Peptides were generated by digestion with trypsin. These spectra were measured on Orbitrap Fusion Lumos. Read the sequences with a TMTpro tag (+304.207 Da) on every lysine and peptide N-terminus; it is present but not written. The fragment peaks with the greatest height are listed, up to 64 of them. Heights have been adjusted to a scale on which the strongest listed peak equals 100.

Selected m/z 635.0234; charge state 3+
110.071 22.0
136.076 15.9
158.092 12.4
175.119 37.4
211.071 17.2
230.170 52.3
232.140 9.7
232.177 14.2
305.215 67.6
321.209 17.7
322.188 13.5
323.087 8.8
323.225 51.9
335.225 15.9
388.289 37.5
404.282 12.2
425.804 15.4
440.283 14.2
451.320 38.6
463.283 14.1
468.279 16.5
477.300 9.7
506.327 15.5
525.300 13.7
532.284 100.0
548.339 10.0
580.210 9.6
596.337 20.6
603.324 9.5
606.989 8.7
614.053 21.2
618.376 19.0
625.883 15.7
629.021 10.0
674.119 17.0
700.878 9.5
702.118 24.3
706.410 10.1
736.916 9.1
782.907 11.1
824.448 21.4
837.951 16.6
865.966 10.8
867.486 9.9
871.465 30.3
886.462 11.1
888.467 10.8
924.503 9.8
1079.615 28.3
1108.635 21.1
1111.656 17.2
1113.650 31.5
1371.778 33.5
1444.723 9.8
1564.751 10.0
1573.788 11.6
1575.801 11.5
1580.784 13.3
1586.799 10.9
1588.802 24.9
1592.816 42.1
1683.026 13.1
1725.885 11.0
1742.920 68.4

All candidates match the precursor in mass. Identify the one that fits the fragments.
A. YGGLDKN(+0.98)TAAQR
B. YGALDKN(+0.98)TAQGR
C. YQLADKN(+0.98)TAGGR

B = YGALDKN(+0.98)TAQGR. Looking at matched b and y ions, we get 3 for A, 10 for B and 4 for C.

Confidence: 99%
Identified fragments: 532.284: y5; 305.215: whole tag; 175.119: y1; 1371.778: b7; 1079.615: y7; 824.448: b5; 596.337: b3; 468.279: b1; 136.076: immonium Y; 440.283: a1; 525.300: b2; 158.092: y1-NH3; 629.021: prec-H2O+++; 232.140: y2; 736.916: b8++